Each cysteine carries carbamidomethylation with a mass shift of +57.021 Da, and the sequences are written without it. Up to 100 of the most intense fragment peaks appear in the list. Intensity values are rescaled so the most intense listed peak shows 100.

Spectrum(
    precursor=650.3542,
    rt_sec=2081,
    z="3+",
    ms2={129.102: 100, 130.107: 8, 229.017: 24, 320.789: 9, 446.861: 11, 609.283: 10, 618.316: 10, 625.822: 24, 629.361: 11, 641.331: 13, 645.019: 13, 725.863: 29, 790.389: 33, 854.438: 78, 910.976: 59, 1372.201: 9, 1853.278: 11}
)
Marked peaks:
854.438: y15 2+
910.976: y16 2+
790.389: y14 2+
725.863: y13 2+
625.822: y11 2+
Top hit: KLKEAETRAEFAERTVA
ID confidence: 0.90
Calculated mass: 1948.0378 Da
Mass error: +1.5 ppm
Explained intensity: 49%
Cleavages seen: 5 of 16
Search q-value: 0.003
Organism: Homo sapiens
Neutral mass: 1948.041 Da
Residues the ladder does not order: A5-E6, T7-A17

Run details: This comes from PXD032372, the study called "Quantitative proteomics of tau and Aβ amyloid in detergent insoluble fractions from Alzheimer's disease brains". Taxon: Homo sapiens. Recorded for this sample: material: frontal cortex; clinical group: Alzheimer's disease. Peptides were generated by digestion with Lys-N. The peptide ions were fragmented by HCD; the mass spectrometer was Orbitrap Eclipse.